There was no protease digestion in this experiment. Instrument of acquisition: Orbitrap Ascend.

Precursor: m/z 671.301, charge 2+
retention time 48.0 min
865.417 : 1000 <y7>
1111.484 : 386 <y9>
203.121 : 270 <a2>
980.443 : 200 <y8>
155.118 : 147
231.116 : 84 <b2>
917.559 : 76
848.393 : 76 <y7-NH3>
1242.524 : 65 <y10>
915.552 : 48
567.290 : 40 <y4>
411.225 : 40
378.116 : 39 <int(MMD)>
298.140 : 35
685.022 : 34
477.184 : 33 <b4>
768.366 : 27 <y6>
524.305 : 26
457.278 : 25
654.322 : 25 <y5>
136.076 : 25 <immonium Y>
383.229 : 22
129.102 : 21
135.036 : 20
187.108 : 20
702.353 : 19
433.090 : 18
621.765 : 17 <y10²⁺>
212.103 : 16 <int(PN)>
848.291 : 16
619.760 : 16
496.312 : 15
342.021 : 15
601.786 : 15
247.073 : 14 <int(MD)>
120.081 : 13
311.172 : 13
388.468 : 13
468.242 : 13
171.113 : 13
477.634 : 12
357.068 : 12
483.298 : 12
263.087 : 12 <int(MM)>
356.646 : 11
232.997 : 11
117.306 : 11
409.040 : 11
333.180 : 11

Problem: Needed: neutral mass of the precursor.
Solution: Subtract 1.00728 from the m/z and multiply the result by 2: 1340.587 Da.

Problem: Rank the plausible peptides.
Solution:
1. VMMDPNSTQRY | 99%

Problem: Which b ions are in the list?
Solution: b2 and b4.